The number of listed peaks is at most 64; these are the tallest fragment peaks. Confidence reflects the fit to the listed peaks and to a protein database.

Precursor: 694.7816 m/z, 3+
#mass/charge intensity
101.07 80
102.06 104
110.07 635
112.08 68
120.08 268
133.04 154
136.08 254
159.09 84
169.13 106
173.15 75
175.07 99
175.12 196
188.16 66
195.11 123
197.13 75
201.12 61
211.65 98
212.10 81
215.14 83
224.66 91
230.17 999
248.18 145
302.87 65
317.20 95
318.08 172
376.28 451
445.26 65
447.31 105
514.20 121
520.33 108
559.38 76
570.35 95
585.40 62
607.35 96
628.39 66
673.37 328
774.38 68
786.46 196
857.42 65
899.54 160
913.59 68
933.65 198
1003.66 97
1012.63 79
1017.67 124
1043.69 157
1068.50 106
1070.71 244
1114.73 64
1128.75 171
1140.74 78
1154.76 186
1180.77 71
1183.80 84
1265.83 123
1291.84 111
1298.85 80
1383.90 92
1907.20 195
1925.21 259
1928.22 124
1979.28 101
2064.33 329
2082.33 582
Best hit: [+229.1629]-SQLDIIIHSLK[+229.1629]K[+229.1629] - very high
Modifications: a TMT 6/10/11-plex tag on the N-terminus, a TMT 6/10/11-plex tag on K11 and a TMT 6/10/11-plex tag on K12
Molecular formula: C87[13C]12H171N20[15N]3O24
Precursor error: +2.3 ppm
Species: Homo sapiens
Order not fixed by the main ion series: L3-D4, S9-K11
Labelled peaks:
- immonium Q, 101.07
- immonium H, 110.07
- cleaved tag, 230.17
- b1, 317.20
- y1, 376.28
- b2, 445.26
- b4, 673.37
- b5, 786.46
- b6, 899.54
- y4, 933.65
- b7, 1012.63
- y5, 1070.71
- y6, 1183.80
- parent, 2082.33

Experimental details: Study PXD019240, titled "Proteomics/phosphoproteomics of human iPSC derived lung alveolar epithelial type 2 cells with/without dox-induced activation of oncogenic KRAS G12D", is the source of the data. Sample organism: Homo sapiens. Proteins were cut into peptides with trypsin. The measurements were made on Q Exactive HF-X. Charge deconvolution was applied to those fragments whose charge was readable.